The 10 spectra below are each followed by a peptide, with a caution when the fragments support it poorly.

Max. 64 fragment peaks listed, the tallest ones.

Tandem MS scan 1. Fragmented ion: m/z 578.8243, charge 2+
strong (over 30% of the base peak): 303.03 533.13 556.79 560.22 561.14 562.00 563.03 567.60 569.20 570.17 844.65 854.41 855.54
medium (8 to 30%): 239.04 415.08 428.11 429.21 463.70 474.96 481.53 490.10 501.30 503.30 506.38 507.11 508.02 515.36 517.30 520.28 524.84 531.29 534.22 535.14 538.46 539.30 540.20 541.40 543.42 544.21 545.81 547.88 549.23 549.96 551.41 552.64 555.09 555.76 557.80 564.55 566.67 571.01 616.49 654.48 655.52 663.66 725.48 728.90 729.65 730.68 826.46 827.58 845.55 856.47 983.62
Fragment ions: 303.03 = y2 +QR | 503.30 = y4 +AE | 616.49 = y5 +L | 844.65 = y7 +DL | 428.11 = b3 +[+57.0215]-VRD | 541.40 = b4 +L | 654.48 = b5 +L | 725.48 = b6 +A | 854.41 = b7 +E | 826.46 = y7-H2O or a7 | 570.17 = precursor-H2O++ | 429.21 = b3 13C | 855.54 = b7 13C
Best hit: [+57.0215]-VRDLLAEQR 0.50

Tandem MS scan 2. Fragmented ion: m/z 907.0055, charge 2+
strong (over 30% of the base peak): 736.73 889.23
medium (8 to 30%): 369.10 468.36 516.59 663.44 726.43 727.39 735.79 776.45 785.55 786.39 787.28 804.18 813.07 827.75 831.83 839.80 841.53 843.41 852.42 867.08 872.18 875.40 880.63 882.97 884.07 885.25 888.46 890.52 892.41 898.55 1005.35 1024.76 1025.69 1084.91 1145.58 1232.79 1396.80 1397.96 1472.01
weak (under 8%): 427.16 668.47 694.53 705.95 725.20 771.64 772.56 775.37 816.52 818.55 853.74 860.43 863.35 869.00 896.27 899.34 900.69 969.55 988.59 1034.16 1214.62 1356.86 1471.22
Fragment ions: 1145.58 = y10 | 1232.79 = y11 +S | 369.10 = b3 +[+57.0215]-LVV | 468.36 = b4 +V | 668.47 = b6 +IS | 1024.76 = b9 +NIE | 1396.80 = b13 | 1214.62 = y11-H2O | 516.59 = y9++ or y4
Best hit: [+57.0215]-LVVVISNIESGEVLER 0.40

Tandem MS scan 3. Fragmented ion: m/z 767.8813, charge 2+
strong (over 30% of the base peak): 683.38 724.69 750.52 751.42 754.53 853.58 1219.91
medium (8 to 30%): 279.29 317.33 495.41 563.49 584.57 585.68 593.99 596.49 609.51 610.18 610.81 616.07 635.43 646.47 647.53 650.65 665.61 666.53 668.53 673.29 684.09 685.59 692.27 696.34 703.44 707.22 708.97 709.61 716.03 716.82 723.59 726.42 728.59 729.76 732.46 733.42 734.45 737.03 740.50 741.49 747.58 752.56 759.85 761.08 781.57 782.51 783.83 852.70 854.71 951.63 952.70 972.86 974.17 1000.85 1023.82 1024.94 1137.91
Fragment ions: 563.49 = y4 | 781.57 = y6 +FA | 852.70 = y7 +A | 951.63 = y8 +V | 610.18 = y11++ +PVA | 724.69 = y13++ +ND | 317.33 = b3 +SND | 584.57 = b6 +PVA | 683.38 = b7 +V | 754.53 = b8 +A | 495.41 = b5-H2O | 782.51 = y6 13C
Best hit: SNDPVAVAFADM[+57.0215]LK 0.30; alternatively SNDPVAVAFAD[+57.0215]MLK 0.05
The peaks do not settle the modification site.

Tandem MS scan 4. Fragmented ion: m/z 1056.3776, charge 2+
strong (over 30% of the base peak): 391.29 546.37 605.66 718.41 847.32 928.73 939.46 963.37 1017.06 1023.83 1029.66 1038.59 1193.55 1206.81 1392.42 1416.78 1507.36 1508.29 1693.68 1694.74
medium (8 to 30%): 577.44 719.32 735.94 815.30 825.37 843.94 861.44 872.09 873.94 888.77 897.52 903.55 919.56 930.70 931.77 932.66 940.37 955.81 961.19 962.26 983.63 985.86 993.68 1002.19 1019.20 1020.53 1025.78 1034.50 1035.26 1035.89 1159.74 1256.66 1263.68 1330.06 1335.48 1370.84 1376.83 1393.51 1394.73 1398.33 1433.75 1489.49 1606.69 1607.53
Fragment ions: no assignments
Best hit: no reliable match

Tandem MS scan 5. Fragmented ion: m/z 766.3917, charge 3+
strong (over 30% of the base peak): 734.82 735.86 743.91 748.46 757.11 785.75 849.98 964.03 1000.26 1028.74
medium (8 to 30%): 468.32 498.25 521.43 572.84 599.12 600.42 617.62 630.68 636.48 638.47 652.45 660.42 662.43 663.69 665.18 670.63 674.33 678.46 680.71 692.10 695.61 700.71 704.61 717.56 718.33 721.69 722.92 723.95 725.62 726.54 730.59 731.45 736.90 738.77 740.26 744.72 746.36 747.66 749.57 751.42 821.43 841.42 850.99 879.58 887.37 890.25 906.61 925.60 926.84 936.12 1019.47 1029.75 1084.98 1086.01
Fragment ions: 678.46 = y11++ | 734.82 = y12++ +L | 785.75 = y13++ +T | 849.98 = y14++ +E | 906.61 = y15++ +I | 964.03 = y16++ +D | 1028.74 = y17++ +E | 1084.98 = y18++ +I
Best hit: AGIEDIETLENLSLDQH[+57.0215]SKK 0.15; alternatively AGIEDIETLE[+57.0215]NLSLDQHSKK 0.10; alternatively AGIEDIETLENLSLD[+57.0215]QHSKK 0.05
The peaks do not settle the modification site.

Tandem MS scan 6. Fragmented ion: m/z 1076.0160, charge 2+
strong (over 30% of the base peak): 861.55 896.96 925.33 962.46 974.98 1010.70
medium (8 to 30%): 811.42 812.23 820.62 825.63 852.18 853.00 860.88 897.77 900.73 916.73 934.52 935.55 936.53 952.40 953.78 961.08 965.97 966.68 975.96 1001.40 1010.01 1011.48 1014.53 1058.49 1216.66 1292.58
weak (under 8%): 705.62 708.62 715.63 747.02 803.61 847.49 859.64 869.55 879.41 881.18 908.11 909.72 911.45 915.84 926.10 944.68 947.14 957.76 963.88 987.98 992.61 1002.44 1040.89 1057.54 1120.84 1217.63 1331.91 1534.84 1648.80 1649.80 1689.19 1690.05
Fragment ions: 859.64 = y8 | 1216.66 = y13 | 1331.91 = y14 +D | 1690.05 = y17 +KDN[+0.9840] | 962.46 = y19++ +PH | 705.62 = b6 | 820.62 = b7 +N[+0.9840] | 935.55 = b8 +D | 992.61 = b9 +G | 1292.58 = b13 | 1534.84 = b15 +LE | 1649.80 = b16 +D | 825.63 = b16++ | 925.33 = b18++ +SL | 953.78 = y19-H2O++ | 803.61 = b7-NH3 | 974.98 = b19++ or y9 | 1010.70 = b20++ or y20-H2O++ | 936.53 = b8 13C | 1217.63 = y13 13C
Best hit: LNPHKDN[+0.9840]DGGAGDLEDSLVAL 0.70

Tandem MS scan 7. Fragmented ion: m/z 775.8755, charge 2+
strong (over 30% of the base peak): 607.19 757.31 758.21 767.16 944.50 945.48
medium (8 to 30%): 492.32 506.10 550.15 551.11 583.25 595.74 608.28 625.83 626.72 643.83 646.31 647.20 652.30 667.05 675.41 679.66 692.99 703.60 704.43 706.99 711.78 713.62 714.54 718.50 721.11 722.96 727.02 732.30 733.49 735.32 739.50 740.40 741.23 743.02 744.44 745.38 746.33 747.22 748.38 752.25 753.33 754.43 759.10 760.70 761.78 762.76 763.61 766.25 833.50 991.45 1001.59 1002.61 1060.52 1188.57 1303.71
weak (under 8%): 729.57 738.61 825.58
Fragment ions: 718.50 = y6 | 944.50 = y8 +PE | 492.32 = b3 +RYD[+57.0215] | 607.19 = b4 +D | 833.50 = b6 +PE | 1060.52 = b8 +VQ | 1188.57 = b9 +K | 1303.71 = b10 +D | 767.16 = precursor-H2O++ | 608.28 = b4 13C | 945.48 = y8 13C
Best hit: RYD[+57.0215]DPEVQKDTK 0.20; alternatively [+57.0215]-RYDDPEVQKDTK 0.10; alternatively RYDD[+57.0215]PEVQKDTK 0.05
The peaks do not settle the modification site.

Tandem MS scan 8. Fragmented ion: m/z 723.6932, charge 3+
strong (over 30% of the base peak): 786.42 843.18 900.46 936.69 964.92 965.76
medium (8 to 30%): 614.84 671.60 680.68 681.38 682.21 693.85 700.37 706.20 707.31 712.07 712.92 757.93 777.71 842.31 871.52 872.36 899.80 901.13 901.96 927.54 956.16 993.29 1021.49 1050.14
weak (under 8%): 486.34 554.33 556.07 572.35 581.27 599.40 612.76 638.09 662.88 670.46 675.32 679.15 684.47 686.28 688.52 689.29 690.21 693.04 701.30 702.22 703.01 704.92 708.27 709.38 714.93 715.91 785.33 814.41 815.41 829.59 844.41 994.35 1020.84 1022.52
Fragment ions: 814.41 = y7 | 927.54 = y8 +L | 693.04 = y12++ | 842.31 = y14++ +IE[+57.0215] | 964.92 = y16++ +ED | 1021.49 = y17++ +I | 681.38 = y17+++ | 700.37 = y18+++ +G | 486.34 = b5 | 599.40 = b6 +I | 785.33 = b7 +E[+57.0215] | 581.27 = b6-H2O | 712.92 = b13-H2O++ | 899.80 = y15++ or b16++ | 815.41 = y7 13C
Best hit: AGIEDIE[+57.0215]TLENLSLDQHSK 0.20; alternatively AGIEDIETLENLSLDQH[+57.0215]SK 0.10; alternatively AGIEDIETLE[+57.0215]NLSLDQHSK 0.05
The peaks do not settle the modification site.

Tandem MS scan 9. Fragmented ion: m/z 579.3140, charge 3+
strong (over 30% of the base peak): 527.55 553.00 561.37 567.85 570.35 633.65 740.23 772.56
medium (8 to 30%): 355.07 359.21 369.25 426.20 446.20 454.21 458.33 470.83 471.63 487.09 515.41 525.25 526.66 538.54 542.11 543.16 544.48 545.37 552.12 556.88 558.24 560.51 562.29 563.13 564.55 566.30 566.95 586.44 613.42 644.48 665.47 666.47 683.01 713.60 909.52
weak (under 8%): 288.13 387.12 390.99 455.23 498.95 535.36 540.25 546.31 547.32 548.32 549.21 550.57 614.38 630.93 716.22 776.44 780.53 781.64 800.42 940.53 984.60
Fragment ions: 288.13 = y2 +LR | 387.12 = y3 +V | 458.33 = y4 +A | 586.44 = y5 +Q | 780.53 = y6 +H[+57.0215] | 940.53 = y7 +C[+57.0215] | 470.83 = y7++ | 527.55 = y8++ +I | 633.65 = y10++ +LV | 683.01 = y11++ +V | 740.23 = y12++ +N | 369.25 = y3-H2O | 355.07 = b3-NH3 | 454.21 = b4-NH3 | 566.30 = b5-H2O | 566.95 = b9-H2O++ | 630.93 = b10-H2O++ | 772.56 = b13-H2O++ | 666.47 = b11-H2O++ or b6-NH3
Best hit: QENVLVIC[+57.0215]H[+57.0215]QAVLR 0.70

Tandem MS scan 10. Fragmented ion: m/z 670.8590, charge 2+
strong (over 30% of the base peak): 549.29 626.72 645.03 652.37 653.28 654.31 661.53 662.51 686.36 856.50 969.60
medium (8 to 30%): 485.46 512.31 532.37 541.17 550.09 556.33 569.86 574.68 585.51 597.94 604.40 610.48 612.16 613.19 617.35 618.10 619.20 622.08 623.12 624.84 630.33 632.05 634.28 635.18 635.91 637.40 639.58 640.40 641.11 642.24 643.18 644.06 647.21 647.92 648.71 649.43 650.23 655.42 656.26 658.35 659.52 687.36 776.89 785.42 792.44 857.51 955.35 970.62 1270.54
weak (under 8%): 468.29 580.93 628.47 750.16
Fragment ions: 549.29 = y4 | 686.36 = y5 +H | 785.42 = y6 +V | 856.50 = y7 +A | 969.60 = y8 +I | 556.33 = b5 | 792.44 = b7 +VH | 468.29 = b4-NH3 | 637.40 = b6-H2O | 485.46 = y8++ or b4 | 661.53 = precursor-H2O++ | 687.36 = y5 13C | 857.51 = y7 13C | 970.62 = y8 13C
Best hit: NEKIAVHC[+71.0371]TVR 0.70

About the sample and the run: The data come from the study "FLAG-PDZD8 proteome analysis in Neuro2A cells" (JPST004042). Sampled organism(s): Mus musculus. The study identifies proteins that bind PDZD8 in mouse Neuro2A cells. The FLAG-PDZD8 complex was immunopurified from cells stably expressing FLAG-PDZD8 or a control vector, separated by SDS-PAGE and analysed by shotgun proteomics; proteins found in the control were subtracted. The protease used was trypsin. The mass spectrometer was LTQ Orbitrap. Fragments were measured at unit resolution, so match them within 0.5 m/z.